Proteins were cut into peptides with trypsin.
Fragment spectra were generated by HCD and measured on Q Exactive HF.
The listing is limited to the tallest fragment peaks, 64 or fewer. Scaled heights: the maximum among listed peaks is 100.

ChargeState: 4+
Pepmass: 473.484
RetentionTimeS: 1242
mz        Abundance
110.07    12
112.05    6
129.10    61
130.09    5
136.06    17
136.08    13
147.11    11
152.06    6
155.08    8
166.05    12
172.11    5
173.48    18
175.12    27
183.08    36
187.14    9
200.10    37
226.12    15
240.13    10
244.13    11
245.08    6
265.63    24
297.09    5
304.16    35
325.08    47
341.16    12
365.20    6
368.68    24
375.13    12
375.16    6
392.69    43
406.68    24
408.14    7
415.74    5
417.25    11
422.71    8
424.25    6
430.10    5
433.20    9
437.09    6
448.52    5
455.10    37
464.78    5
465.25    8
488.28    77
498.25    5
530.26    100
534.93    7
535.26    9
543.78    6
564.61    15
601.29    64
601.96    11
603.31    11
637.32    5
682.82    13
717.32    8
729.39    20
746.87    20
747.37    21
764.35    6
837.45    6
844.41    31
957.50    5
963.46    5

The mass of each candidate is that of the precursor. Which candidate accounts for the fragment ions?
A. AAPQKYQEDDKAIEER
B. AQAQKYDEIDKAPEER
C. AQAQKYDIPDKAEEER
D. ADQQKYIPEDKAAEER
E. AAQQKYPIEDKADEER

Candidate B.

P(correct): 99%
Ions assigned:
mz,ion
136.08,Y immonium
172.11,a2
175.12,y1
183.08,b2-NH3
200.10,b2
244.13,int(DK)
245.08,int(DE)
265.63,y4^2
304.16,y2
365.20,y6^2
408.14,int(YDE)
422.71,y7^2
433.20,y3
498.25,y12^3
530.26,y4
535.26,y9-NH3^2
543.78,y9^2
564.61,y14^3
601.29,y5
682.82,y11^2
729.39,y6
746.87,y12^2
747.37,y12^2 iso1
844.41,y7
957.50,y8